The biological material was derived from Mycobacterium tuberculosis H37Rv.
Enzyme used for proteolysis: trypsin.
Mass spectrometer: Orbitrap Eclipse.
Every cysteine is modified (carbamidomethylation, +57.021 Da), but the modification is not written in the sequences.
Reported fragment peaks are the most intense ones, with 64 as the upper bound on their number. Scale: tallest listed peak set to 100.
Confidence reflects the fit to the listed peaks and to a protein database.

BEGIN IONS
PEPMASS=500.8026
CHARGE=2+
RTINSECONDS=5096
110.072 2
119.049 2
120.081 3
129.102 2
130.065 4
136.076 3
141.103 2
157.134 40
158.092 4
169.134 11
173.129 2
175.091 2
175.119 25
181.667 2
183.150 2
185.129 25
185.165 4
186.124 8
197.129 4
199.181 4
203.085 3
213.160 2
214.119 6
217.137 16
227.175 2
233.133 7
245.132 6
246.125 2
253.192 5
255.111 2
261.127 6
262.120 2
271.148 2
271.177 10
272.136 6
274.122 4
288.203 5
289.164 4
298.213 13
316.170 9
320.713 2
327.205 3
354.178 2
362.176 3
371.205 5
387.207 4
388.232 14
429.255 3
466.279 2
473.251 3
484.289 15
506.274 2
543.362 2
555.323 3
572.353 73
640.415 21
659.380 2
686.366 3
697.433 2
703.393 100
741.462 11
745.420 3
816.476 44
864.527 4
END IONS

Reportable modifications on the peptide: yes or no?
No, none.

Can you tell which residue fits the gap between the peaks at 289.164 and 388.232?
The gap is 99.068, which matches valine (V), residue mass 99.068.

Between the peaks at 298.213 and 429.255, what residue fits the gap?
gap=131.042; residue=methionine (M); residue mass=131.040

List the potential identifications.
1. ALIMAIVNR - 99%

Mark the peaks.
157.134 a2
158.092 y1-17
175.091 internal MA-28
175.119 y1
185.129 b2
185.165 internal IV-28
186.124 internal VN-28
199.181 internal LI-28
203.085 internal MA
213.160 internal IV
214.119 internal VN
217.137 internal IM-28
227.175 internal LI
245.132 internal IM
272.136 y2-17
289.164 y2
298.213 b3
316.170 internal IMA
327.205 internal IVN
371.205 y3-17
388.232 y3
429.255 b4
484.289 y4-17
555.323 y5-17
572.353 y5
686.366 y6-17
703.393 y6
816.476 y7
Another precursor seems to contribute: M(+15.99)ITPAALLR, charge 2, m/z 501.29; its peaks: b2 261.127, y2 288.203, b3 362.176, y5 543.362, y6 640.415, y7 741.462